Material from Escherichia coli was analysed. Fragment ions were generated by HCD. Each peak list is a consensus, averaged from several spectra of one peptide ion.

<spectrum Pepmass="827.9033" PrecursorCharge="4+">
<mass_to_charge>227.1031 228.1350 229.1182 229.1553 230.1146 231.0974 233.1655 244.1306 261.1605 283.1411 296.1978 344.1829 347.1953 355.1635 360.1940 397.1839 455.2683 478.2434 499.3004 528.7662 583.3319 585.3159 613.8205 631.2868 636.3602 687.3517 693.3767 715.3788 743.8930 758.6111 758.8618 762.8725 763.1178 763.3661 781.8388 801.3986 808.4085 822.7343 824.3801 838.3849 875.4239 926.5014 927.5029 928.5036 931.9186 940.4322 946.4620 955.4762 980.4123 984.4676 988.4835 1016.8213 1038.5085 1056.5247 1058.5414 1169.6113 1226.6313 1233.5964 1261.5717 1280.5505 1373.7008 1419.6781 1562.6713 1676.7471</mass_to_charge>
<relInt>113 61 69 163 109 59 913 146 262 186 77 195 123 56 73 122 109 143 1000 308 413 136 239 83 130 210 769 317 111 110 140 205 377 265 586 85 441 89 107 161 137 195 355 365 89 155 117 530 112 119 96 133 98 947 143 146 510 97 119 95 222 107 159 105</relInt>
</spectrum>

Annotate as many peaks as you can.
y4: 499.3004
y5 +H: 636.3602
y6 +G: 693.3767
y6(2+): 347.1953
y7 +D: 808.4085
y8 +F: 955.4762
y8(2+): 478.2434
y9 +T: 1056.5247
y9(2+): 528.7662
y10 +I: 1169.6113
y11 +G: 1226.6313
y11(2+): 613.8205
y12 +F: 1373.7008
y12(2+): 687.3517
y13(2+) +L: 743.8930
y20(2+): 1233.5964
y20(3+): 822.7343
y23(3+) +ANW: 946.4620
y24(3+) +N: 984.4676
y25(3+) +P: 1016.8213
y25(4+): 762.8725
b2 +LF: 261.1605
y9-H2O: 1038.5085
a2: 233.1655
int. NL: 228.1350
int. DL: 229.1182
int. ET: 231.0974
int. PNA: 283.1411
int. PNAN: 397.1839
y25(4+) iso1: 763.1178
y25(4+) iso2: 763.3661

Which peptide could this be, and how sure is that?
LFPNANWYERETWDLFGITFDGHPNLR (prob. 99%)